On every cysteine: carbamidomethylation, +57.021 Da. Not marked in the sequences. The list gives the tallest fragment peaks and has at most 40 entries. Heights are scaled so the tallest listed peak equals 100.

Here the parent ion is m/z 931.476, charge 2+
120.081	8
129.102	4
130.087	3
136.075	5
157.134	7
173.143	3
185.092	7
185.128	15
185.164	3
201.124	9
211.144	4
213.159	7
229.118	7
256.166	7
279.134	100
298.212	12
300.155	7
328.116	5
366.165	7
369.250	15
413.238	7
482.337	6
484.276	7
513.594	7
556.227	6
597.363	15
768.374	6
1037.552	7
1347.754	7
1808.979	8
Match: LAIALDLDETVLDNSPY
Chance of being right: 90%
Could also be: none found
Explained intensity: 78%; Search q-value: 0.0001; Order taken from the database: L1-A2, L7-N14, P16-Y17
Marked peaks:
120.081	8 none
129.102	4 none
130.087	3 none
136.075	5 Y immonium
157.134	7 a2
173.143	3 none
185.092	7 int. SP
185.128	15 b2
185.164	3 int. VL-CO
201.124	9 int. TV
211.144	4 none
213.159	7 int. VL
229.118	7 int. LD
256.166	7 int. AIA
279.134	100 y2
298.212	12 b3
300.155	7 int. ALD
328.116	5 none
366.165	7 y3
369.250	15 b4
413.238	7 int. IALD
482.337	6 b5
484.276	7 none
513.594	7 none
556.227	6 none
597.363	15 b6
768.374	6 none
1037.552	7 b10-H2O
1347.754	7 none
1808.979	8 none

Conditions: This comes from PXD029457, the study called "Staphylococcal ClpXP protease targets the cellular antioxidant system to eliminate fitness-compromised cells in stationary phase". Species sampled: Staphylococcus aureus. Proteolytic enzyme: trypsin. Data were collected on Orbitrap Fusion Lumos.